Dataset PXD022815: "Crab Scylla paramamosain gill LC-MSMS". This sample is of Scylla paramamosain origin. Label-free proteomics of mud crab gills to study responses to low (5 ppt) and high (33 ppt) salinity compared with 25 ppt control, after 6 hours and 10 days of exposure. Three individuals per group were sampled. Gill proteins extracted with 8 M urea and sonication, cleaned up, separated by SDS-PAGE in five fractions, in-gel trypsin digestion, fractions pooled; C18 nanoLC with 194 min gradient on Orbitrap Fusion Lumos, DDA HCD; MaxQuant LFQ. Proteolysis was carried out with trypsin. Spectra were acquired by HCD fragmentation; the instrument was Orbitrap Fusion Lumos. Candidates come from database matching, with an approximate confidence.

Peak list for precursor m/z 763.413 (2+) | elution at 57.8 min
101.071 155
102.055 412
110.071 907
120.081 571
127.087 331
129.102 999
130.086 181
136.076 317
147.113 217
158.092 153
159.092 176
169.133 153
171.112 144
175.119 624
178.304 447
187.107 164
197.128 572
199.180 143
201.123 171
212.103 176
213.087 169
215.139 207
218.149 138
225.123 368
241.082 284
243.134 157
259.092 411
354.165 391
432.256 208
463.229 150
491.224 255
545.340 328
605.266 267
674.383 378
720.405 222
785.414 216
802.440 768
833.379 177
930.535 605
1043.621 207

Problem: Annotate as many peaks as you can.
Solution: 101.071 imm Q, 102.055 imm E, 158.092 y1-17, 175.119 y1, 197.128 a2, 225.123 b2, 354.165 b3, 432.256 y4, 545.340 y5, 674.383 y6, 785.414 y7-17, 802.440 y7, 930.535 y8, 1043.621 y9

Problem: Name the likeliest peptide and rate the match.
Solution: (pyro)-QLEELKQELSGLR
Confidence: 0.99

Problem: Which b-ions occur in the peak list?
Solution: b2 and b3.

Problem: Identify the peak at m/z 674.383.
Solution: Assignment for m/z 674.383: y6, i.e. the last 6 residues (ELSGLR), charge 1+.